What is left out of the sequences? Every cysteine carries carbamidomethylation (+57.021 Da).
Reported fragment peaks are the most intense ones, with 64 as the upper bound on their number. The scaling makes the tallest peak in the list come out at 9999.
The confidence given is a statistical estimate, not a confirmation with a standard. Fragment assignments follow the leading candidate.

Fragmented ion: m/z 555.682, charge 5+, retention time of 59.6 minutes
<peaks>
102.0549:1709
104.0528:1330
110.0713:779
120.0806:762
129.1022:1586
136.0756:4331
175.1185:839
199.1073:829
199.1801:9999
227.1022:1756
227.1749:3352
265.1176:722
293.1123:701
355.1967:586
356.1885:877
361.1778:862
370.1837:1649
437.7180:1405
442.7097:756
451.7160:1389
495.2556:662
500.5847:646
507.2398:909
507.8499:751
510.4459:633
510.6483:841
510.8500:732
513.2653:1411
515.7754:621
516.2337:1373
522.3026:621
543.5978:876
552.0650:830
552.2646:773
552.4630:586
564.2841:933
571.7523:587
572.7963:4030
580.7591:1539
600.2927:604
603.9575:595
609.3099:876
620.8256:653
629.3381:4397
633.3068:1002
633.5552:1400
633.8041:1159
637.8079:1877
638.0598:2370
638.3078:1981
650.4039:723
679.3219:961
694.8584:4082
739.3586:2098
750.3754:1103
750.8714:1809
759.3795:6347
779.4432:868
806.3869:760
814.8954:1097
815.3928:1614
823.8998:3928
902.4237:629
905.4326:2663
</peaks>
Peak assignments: 175.1185 y1, 522.3026 y4, 650.4039 y5, 779.4432 y6, 515.7754 y8^2, 572.7963 y9^2, 629.3381 y10^2, 694.8584 y11^2, 759.3795 y12^2, 823.8998 y13^2, 905.4326 y14^2, 603.9575 y14^3, 679.3219 y16^3, 510.4459 y21^5, 227.1749 b2, 564.2841 y9-NH3^2, 620.8256 y10-NH3^2, 750.3754 y12-H2O^2, 750.8714 y12-NH3^2, 814.8954 y13-H2O^2, 815.3928 y13-NH3^2, 199.1801 a2, 199.1073 int TP, 227.1022 int PE, 265.1176 int EY-CO, 293.1123 int EY, 355.1967 int PEK, 513.2653 int PEKGT, 102.0549 E immonium, 104.0528 M immonium, 110.0713 H immonium, 136.0756 Y immonium, 510.6483 y21^5+i, 510.8500 y21^5+2i
Match: LLPEKGTPEYEEMINNHEKAYLR
Chance of being right: 99%
Modified residues: none
Calculated mass: 2773.3745 Da
Measured neutral mass: 2773.374 Da

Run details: The digestion used trypsin. The spectra come from Orbitrap Exploris 480, and fragmentation was by HCD.